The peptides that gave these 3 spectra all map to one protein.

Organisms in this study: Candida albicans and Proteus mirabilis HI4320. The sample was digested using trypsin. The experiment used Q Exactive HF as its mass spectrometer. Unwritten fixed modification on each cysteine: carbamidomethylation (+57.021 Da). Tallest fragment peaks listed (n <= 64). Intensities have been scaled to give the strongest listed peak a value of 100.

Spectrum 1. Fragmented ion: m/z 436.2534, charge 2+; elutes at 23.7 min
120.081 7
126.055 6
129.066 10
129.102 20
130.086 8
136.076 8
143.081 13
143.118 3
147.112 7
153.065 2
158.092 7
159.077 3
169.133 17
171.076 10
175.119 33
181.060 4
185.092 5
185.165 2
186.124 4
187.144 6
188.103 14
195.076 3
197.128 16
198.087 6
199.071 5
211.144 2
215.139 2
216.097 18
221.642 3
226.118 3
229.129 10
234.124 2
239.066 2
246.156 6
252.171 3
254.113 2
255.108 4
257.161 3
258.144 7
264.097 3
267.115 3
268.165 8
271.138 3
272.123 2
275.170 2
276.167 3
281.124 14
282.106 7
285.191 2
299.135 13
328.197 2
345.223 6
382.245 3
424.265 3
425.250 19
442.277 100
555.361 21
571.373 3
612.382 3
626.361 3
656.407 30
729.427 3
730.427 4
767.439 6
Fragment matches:
175.119 y1+ +R
246.156 y2+ +A
345.223 y3+ +V
442.277 y4+ +P
221.642 y4++
555.361 y5+ +I
656.407 y6+ +T
216.097 b2+ +NT
158.092 y1-NH3+
229.129 y2-NH3+
328.197 y3-NH3+
424.265 y4-H2O+
425.250 y4-NH3+
198.087 b2-H2O+
199.071 b2-NH3+
299.135 b3-H2O+
188.103 a2+
169.133 internal PV-CO
187.144 internal TI-CO
197.128 internal PV
211.144 internal IP
215.139 internal TI
268.165 internal PVA
Peptide call: NTTIPVAR (high)

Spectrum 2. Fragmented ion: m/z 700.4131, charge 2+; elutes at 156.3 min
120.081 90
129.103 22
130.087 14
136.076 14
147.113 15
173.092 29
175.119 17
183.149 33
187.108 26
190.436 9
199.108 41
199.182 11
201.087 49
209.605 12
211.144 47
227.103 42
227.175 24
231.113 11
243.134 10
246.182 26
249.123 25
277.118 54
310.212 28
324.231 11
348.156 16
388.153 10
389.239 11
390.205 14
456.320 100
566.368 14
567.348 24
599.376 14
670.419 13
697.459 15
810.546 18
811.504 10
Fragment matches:
147.113 y1+ +K
246.182 y2+ +V
456.320 y4+ +PL
697.459 y6+ +IQ
810.546 y7+ +L
201.087 b2+ +AE
348.156 b3+ +F
129.103 y1-H2O+
130.087 y1-NH3+
567.348 y5-NH3+
173.092 a2+
183.149 internal PL-CO
199.182 internal LL-CO
211.144 internal PL
227.175 internal LL
243.134 internal EL
249.123 internal EF-CO
277.118 internal EF
310.212 internal PLV
390.205 internal FEL
120.081 imm(F)
Peptide call: AEFELLIQPLVK (high)

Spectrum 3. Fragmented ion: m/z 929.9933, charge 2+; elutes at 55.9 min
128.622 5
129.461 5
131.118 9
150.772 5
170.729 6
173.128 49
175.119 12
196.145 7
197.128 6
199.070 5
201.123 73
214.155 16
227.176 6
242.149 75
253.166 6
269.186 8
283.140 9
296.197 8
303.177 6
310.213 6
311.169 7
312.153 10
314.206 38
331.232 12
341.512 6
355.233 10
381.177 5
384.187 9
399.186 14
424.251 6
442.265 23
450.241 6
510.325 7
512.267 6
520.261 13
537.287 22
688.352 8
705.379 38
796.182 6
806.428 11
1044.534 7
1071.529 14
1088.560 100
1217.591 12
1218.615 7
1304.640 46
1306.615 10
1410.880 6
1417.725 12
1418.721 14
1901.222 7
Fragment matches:
175.119 y1+ +R
303.177 y2+ +Q
537.287 y4+ +PH
705.379 y6+ +PA
806.428 y7+ +T
1088.560 y10+ +PGQ
1217.591 y11+ +E
1304.640 y12+ +S
1417.725 y13+ +I
201.123 b2+ +SL
314.206 b3+ +L
442.265 b4+ +Q
520.261 y4-NH3+
688.352 y6-NH3+
1071.529 y10-NH3+
296.197 b3-H2O+
424.251 b4-H2O+
173.128 a2+
214.155 internal LQ-CO
227.176 internal LL
242.149 internal LQ
283.140 internal PGQ
355.233 internal LLQ
384.187 internal PGQT
1418.721 y13+ 13C
Peptide call: SLLQISEPGQTPAPHQR (high)

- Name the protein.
  Chaperone protein HscA (hscA, B4EZU4, Proteus mirabilis).

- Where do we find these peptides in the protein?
  SLLQISEPGQTPAPHQR (2-18), AEFELLIQPLVK (298-309), NTTIPVAR (412-419).

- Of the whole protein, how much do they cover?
  37 of 616 residues; coverage 6%.